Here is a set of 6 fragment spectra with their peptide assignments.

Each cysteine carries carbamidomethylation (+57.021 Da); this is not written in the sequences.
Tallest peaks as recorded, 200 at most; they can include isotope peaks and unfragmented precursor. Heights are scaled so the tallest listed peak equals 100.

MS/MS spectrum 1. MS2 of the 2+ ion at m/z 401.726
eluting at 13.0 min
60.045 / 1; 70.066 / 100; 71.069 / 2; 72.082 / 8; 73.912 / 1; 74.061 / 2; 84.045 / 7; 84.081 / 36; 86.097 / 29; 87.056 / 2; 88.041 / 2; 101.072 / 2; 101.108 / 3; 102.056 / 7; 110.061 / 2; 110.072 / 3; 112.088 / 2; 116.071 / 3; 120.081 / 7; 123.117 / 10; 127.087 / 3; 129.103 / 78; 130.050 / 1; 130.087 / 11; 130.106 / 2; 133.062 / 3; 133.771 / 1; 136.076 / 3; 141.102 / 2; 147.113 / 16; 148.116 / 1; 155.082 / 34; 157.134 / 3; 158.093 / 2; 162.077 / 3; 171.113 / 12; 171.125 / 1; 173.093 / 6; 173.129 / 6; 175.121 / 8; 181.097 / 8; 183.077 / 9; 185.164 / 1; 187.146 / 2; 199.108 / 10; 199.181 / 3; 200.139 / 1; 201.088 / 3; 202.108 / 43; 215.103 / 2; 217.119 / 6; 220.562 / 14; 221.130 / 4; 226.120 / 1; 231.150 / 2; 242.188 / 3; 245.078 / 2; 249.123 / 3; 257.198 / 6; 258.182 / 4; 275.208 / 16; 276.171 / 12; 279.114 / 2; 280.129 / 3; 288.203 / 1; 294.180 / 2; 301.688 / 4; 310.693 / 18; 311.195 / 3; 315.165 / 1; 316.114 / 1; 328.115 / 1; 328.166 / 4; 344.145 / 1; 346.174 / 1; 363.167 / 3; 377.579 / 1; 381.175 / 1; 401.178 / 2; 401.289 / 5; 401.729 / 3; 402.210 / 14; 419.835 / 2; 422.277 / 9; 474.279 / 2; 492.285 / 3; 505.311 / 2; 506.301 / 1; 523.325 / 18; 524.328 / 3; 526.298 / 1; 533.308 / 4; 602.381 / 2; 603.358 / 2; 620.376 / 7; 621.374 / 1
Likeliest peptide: (pyro)-QAPTFKK
Match confidence: 0.99
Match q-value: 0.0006; Protein: Peroxiredoxin TSA1 (TSA1, P34760); Neutral mass: 801.437 Da; Residues whose order the peaks leave open: Q1-A2
Labelled peaks: 147.11 [y1], 275.21 [y2], 422.28 [y3], 523.33 [y4], 620.38 [y5], 310.69 [y5^2], 183.08 [b2], 280.13 [b3], 381.18 [b4], 129.10 [y1-H2O], 130.09 [y1-NH3], 257.20 [y2-H2O], 258.18 [y2-NH3], 505.31 [y4-H2O], 506.30 [y4-NH3], 603.36 [y5-NH3], 301.69 [y5-H2O^2], 363.17 [b4-H2O], 84.05 [a1], 155.08 [a2], 401.73 [prec^2], 171.11 [internal PT-CO], 181.10 [internal PT-H2O], 199.11 [internal PT], 221.13 [internal TF-CO], 249.12 [internal TF], 276.17 [internal FK], 328.17 [internal PTF-H2O], 346.17 [internal PTF], 70.07 [imm P], 74.06 [imm T], 84.08 [imm K-NH3], 101.07 [imm Q], 101.11 [imm K], 120.08 [imm F], 71.07 [imm P iso1], 130.11 [y1-H2O iso1], 148.12 [y1 iso1], 311.20 [y5^2 iso1], 524.33 [y4 iso1], 621.37 [y5 iso1]

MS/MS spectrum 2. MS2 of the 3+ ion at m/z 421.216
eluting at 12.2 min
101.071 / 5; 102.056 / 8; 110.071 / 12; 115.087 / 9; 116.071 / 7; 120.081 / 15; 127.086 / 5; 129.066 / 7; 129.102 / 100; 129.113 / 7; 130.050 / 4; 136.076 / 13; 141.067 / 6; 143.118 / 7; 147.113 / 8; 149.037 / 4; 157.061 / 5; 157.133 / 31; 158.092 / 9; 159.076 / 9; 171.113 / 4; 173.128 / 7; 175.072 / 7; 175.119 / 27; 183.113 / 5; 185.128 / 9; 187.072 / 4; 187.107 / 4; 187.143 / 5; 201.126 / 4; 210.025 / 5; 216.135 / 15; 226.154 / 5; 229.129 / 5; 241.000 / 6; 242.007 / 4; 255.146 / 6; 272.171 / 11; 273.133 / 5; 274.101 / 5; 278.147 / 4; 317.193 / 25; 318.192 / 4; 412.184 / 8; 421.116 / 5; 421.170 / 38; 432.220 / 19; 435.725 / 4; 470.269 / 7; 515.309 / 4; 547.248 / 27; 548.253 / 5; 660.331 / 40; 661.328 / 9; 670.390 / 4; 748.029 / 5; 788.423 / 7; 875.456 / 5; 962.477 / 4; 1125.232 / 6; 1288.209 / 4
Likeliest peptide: LADSSKLDDAAR
Match confidence: 0.99
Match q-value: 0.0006; Protein: UTP--glucose-1-phosphate uridylyltransferase (UGP1, P32861); Neutral mass: 1260.626 Da; Residues whose order the peaks leave open: L1-A2, D3-S4
Labelled peaks: 175.12 [y1], 317.19 [y3], 432.22 [y4], 547.25 [y5], 660.33 [y6], 788.42 [y7], 875.46 [y8], 185.13 [b2], 158.09 [y1-NH3], 229.13 [y2-NH3], 157.13 [a2], 274.10 [internal ADS], 129.11 [imm R], 548.25 [y5 iso1]

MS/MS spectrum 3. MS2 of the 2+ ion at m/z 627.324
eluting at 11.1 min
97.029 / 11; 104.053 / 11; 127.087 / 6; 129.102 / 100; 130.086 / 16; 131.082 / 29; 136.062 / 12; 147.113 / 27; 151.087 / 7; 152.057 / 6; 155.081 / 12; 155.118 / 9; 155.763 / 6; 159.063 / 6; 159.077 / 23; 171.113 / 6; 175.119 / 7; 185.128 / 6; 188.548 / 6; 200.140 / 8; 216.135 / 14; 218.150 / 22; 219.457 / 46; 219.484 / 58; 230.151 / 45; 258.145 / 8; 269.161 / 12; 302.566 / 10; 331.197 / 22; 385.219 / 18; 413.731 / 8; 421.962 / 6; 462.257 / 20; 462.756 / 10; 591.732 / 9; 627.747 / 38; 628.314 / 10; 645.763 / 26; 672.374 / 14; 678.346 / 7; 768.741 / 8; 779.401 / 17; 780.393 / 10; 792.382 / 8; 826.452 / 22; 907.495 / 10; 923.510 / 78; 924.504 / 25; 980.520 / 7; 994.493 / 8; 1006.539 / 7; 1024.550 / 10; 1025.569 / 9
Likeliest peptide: SATSKTSEMLAK
Match confidence: 0.99
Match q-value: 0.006; Protein: Cell division control protein 53 (CDC53, Q12018); Neutral mass: 1252.633 Da; Residues whose order the peaks leave open: S1-A2, T3-S4, S7-E8, M9-L10
Labelled peaks: 147.11 [y1], 218.15 [y2], 678.35 [y6], 779.40 [y7], 907.50 [y8], 159.08 [b2], 792.38 [b8], 129.10 [y1-H2O], 130.09 [y1-NH3], 200.14 [y2-H2O], 131.08 [a2], 104.05 [imm M]

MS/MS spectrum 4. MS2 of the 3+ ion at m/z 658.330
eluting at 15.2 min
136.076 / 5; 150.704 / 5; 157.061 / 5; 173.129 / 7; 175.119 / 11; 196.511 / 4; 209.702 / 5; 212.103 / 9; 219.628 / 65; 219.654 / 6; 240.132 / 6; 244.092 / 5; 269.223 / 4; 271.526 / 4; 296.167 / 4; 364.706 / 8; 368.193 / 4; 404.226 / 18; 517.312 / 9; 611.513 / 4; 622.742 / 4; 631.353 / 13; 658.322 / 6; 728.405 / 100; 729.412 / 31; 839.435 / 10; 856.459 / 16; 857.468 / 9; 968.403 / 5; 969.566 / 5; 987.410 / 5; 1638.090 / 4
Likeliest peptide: QKENENSSSIQPNLSAAR
Match confidence: 0.90
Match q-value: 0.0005; Protein: NEDD8-conjugating enzyme UBC12 (UBC12, P52491); Neutral mass: 1971.968 Da; Residues whose order the peaks leave open: Q1-I10, S15-A17
Labelled peaks: 175.12 [y1], 404.23 [y4], 517.31 [y5], 631.35 [y6], 728.41 [y7], 364.71 [y7^2], 856.46 [y8], 839.44 [y8-NH3], 240.13 [b2-NH3], 368.19 [b3-H2O], 987.41 [b9-NH3], 212.10 [internal PN], 244.09 [internal EN], 729.41 [y7 iso1], 857.47 [y8 iso1]

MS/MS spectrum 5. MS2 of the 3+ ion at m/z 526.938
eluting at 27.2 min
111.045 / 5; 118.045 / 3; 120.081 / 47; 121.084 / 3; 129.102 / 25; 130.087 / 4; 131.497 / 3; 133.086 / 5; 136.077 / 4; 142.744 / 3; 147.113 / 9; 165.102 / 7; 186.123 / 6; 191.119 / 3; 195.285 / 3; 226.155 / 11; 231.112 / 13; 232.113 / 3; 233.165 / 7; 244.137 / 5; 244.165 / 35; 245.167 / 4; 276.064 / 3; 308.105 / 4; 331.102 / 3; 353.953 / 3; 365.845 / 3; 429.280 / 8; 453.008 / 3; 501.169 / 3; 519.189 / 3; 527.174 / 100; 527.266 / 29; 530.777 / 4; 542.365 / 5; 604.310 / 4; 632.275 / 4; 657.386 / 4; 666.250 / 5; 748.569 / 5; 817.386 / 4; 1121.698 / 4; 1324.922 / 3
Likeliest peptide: (pyro)-QFLFCDKDIGKPK
Match confidence: 0.99
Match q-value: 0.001; Protein: NEDD8-activating enzyme E1 catalytic subunit (UBA3, Q99344); Neutral mass: 1577.792 Da; Residues whose order the peaks leave open: Q1-L3, C5-K7, G10-K11
Labelled peaks: 147.11 [y1], 244.17 [y2], 429.28 [y4], 542.37 [y5], 657.39 [y6], 530.78 [y9^2], 604.31 [y10^2], 129.10 [y1-H2O], 130.09 [y1-NH3], 226.16 [y2-H2O], 231.11 [a2], 186.12 [internal GK], 276.06 [internal CD], 308.11 [internal FC], 519.19 [internal CDKD], 120.08 [imm F], 121.08 [imm F iso1], 245.17 [y2 iso1]

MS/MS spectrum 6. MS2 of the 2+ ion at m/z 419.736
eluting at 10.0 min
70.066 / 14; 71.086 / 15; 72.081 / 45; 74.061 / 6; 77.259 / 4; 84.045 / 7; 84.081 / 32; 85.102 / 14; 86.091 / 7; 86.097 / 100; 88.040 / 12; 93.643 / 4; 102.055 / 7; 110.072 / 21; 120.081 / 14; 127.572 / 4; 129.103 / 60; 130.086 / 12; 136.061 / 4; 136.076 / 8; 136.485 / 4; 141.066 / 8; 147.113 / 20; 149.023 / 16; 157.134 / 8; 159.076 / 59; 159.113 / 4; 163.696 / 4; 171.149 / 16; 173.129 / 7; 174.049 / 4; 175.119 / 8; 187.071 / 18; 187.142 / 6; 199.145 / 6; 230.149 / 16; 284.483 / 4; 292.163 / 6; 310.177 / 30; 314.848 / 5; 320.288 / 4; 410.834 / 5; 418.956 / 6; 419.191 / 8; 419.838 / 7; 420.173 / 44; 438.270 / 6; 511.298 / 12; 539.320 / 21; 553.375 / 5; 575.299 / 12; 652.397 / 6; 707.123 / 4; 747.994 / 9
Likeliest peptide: DALTKYK
Match confidence: 0.99
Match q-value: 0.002; Neutral mass: 837.457 Da; Residues whose order the peaks leave open: D1-A2
Labelled peaks: 147.11 [y1], 310.18 [y2], 438.27 [y3], 539.32 [y4], 652.40 [y5], 187.07 [b2], 129.10 [y1-H2O], 130.09 [y1-NH3], 88.04 [a1], 159.08 [a2], 230.15 [internal TK], 74.06 [imm T], 84.08 [imm K-NH3], 86.10 [imm L/I], 136.08 [imm Y]

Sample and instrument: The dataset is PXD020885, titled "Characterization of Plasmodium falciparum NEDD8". The sample was taken from Saccharomyces cerevisiae. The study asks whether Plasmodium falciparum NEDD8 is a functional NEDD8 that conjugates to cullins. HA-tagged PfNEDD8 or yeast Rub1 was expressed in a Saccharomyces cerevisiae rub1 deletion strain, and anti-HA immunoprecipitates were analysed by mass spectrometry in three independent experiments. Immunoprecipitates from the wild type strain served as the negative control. Experimental condition: strain: BY4741; material: anti-HA immunoprecipitate of cell lysate; genotype: rub1 deletion expressing HA-tagged yeast Rub1; treatment: anti-HA immunoprecipitation; medium: YPD; extract: in-gel tryptic digest. The proteins underwent trypsin digestion. The peptide ions were fragmented by HCD; the mass spectrometer was Q Exactive HF.